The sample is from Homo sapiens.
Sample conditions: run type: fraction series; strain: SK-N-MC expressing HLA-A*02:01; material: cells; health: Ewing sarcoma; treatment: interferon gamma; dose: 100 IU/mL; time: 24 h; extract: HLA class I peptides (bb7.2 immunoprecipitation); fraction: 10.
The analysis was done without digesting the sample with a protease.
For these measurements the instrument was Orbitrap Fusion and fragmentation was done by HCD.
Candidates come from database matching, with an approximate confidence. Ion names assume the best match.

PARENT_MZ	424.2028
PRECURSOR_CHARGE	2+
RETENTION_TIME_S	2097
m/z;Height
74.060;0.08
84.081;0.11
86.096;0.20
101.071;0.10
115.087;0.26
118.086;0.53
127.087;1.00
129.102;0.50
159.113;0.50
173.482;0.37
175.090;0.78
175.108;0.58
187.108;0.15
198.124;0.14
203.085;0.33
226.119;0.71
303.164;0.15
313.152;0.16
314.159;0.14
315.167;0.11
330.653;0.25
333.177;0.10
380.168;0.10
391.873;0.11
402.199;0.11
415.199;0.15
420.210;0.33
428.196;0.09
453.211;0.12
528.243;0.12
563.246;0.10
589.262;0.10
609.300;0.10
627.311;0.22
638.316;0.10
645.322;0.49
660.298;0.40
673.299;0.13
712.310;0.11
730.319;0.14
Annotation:
  118.086 y1 +V
  175.108 y2 +G
  333.177 y4 +GT
  420.210 y5 +S
  645.322 y7 +PQ
  203.085 b2 +AM
  428.196 b4 +PQ
  673.299 b7 +SGT
  730.319 b8 +G
  315.167 y4-H2O
  402.199 y5-H2O
  627.311 y7-H2O
  712.310 b8-H2O
  175.090 a2
  415.199 parent-H2O 2+
  198.124 internal PQ-CO
  226.119 internal PQ
  313.152 internal PQS
  528.243 internal PQSGTG
  74.060 T immonium
  101.071 Q immonium
Ranked matches:
1. AMPQSGTGV (confident, 99%)
Formula: C34H58N10O13S
Monoisotopic mass: 846.3906 Da
Share of listed intensity explained: 54%
Bonds covered: 5 of 8
Taxon: Homo sapiens
Order not shown by the fragments: A1-M2, P3-Q4, G6-T7